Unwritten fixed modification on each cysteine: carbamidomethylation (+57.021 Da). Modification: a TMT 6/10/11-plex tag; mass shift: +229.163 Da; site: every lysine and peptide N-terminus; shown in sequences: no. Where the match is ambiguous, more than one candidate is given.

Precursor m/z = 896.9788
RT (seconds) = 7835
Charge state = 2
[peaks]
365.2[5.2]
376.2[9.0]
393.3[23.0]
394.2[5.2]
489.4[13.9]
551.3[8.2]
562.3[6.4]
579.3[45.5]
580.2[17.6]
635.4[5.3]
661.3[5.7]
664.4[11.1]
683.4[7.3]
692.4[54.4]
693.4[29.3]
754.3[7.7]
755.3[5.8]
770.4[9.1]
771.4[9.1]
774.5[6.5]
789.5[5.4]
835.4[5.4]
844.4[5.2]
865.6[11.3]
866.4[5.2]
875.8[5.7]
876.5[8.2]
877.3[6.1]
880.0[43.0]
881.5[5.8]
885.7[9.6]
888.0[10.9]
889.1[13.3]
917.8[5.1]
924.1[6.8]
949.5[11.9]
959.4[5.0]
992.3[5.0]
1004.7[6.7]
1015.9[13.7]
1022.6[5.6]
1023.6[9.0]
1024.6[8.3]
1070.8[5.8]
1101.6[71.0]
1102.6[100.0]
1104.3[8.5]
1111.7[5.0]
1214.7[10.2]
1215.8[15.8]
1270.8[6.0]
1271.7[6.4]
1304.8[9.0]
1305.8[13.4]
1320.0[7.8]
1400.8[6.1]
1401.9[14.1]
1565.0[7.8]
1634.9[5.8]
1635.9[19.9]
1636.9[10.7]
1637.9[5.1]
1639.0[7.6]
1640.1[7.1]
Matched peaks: 376.2 y1; 683.4 y3; 754.3 y4; 1101.6 y7; 1214.7 y8; 1400.8 y9; 393.3 b1; 579.3 b2; 692.4 b3; 789.5 b4; 876.5 b5; 1270.8 b8; 771.4 b4-H2O; 1022.6 b6-NH3; 365.2 a1; 551.3 a2; 664.4 a3; 888.0 p-H2O²⁺; 394.2 b1 iso1; 580.2 b2 iso1; 693.4 b3 iso1
Leading candidate: YWLPSYACFK - very high
Intensity explained: 42% | Bond coverage: 9 of 9

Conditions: The sample was taken from Paratrimastix pyriformis. Experimental condition: material: cells; tmt channels: differential centrifugation subcellular fractions (LOPIT). The peptides result from digestion with trypsin. The peptide ions were fragmented by CID; the mass spectrometer was Orbitrap Fusion. Fragments were measured at unit resolution, so match them within 0.5 m/z.